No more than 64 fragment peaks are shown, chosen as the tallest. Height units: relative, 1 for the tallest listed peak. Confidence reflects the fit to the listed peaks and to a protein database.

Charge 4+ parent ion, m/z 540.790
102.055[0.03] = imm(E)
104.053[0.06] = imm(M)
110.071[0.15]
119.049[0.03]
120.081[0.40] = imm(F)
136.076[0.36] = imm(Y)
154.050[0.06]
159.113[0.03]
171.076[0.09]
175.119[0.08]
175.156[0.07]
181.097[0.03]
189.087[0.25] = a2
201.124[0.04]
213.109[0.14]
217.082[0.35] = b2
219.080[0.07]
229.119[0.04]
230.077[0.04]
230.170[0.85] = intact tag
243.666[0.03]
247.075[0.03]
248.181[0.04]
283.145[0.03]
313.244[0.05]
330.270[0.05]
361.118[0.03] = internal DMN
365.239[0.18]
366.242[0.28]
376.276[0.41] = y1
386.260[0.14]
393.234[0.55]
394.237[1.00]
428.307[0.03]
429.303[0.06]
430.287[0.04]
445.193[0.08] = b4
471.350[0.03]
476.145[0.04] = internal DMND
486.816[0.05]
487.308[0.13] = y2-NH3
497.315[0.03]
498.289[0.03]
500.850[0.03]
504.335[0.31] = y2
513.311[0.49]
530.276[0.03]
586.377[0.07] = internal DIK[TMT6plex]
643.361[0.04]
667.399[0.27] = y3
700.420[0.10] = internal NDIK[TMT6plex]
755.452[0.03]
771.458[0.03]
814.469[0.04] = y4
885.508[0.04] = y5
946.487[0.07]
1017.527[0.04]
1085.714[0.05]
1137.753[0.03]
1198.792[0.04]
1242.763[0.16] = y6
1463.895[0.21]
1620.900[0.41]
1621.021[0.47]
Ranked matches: {"SEIDMNDIK[TMT6plex]AFYQK[TMT6plex]": "high"}
Modified residues: a TMT 6/10/11-plex tag on K9 and a TMT 6/10/11-plex tag on K14
Calculated monoisotopic mass: 2159.1338 Da
Intensity explained: 42%
Bond coverage: 8 of 13
From protein: Annexin A1 (ANXA1, P04083)
Residues: 304-317
Organism: Homo sapiens
Neutral mass: 2159.131 Da

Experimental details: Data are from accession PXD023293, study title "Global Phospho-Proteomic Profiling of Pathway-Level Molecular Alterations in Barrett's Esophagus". Sample: Homo sapiens. Recorded for this sample: material: esophageal biopsy; multiplexed: Barrett's esophagus, paired adjacent normal and non-Barrett's control biopsies. Proteins were proteolysed with trypsin. The mass spectrometer used for acquisition was Q Exactive HF-X. Charge deconvolution was applied to those fragments whose charge was readable.